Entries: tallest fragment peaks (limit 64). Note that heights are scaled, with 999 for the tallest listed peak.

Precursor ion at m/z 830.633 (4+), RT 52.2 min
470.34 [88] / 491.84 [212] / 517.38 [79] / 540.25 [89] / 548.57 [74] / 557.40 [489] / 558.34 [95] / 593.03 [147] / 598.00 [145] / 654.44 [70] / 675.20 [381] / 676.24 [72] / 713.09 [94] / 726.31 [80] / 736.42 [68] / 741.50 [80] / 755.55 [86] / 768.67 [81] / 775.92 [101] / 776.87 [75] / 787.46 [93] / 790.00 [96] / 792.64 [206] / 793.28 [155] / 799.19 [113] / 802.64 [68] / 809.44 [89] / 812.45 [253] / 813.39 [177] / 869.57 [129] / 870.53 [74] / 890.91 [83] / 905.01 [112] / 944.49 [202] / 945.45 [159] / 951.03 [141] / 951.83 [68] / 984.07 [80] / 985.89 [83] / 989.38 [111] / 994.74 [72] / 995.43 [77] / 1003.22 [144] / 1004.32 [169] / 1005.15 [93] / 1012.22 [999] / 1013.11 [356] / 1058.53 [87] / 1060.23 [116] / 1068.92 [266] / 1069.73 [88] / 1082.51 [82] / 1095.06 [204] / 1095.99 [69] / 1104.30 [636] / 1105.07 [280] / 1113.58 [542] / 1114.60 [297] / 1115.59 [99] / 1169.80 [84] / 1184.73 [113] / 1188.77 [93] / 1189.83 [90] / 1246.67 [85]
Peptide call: FAHNPYVDPDGVEVTEVDIAPFNTHEQIK with a calcium ion in place of two protons (+37.947 Da); the site is not settled (probable, 90%)
Peak labels:
470.34 [88] (b4) / 491.84 [212] (b8^2) / 517.38 [79] (y4) / 540.25 [89] (n/a) / 548.57 [74] (n/a) / 557.40 [489] (y9^2) / 558.34 [95] (n/a) / 593.03 [147] (y10^2) / 598.00 [145] (b10^2) / 654.44 [70] (y5) / 675.20 [381] (n/a) / 676.24 [72] (n/a) / 713.09 [94] (n/a) / 726.31 [80] (n/a) / 736.42 [68] (n/a) / 741.50 [80] (n/a) / 755.55 [86] (y6) / 768.67 [81] (n/a) / 775.92 [101] (n/a) / 776.87 [75] (n/a) / 787.46 [93] (n/a) / 790.00 [96] (b14^2) / 792.64 [206] (n/a) / 793.28 [155] (n/a) / 799.19 [113] (n/a) / 802.64 [68] (n/a) / 809.44 [89] (n/a) / 812.45 [253] (n/a) / 813.39 [177] (n/a) / 869.57 [129] (y7) / 870.53 [74] (y7 M+1) / 890.91 [83] (n/a) / 905.01 [112] (b16^2) / 944.49 [202] (n/a) / 945.45 [159] (n/a) / 951.03 [141] (y25^3) / 951.83 [68] (n/a) / 984.07 [80] (n/a) / 985.89 [83] (y17^2) / 989.38 [111] (n/a) / 994.74 [72] (n/a) / 995.43 [77] (n/a) / 1003.22 [144] (b18-H2O^2) / 1004.32 [169] (n/a) / 1005.15 [93] (n/a) / 1012.22 [999] (b18^2) / 1013.11 [356] (n/a) / 1058.53 [87] (y28^3 or b28^3) / 1060.23 [116] (n/a) / 1068.92 [266] (b19^2) / 1069.73 [88] (n/a) / 1082.51 [82] (n/a) / 1095.06 [204] (n/a) / 1095.99 [69] (n/a) / 1104.30 [636] (b20^2) / 1105.07 [280] (n/a) / 1113.58 [542] (y9) / 1114.60 [297] (y9 M+1) / 1115.59 [99] (n/a) / 1169.80 [84] (y21^2) / 1184.73 [113] (y10) / 1188.77 [93] (n/a) / 1189.83 [90] (n/a) / 1246.67 [85] (n/a)

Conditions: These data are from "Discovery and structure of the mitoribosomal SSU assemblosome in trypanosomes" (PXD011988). Sampled organism(s): Trypanosoma brucei brucei TREU927. Experimental condition: strain: TREU927; material: affinity-purified mitoribosomal small subunit assembly intermediate. Proteins were subjected to digestion with trypsin. The experiment used LTQ Orbitrap Elite as its mass spectrometer. Fragment masses are of low resolution, good to about 0.5 m/z.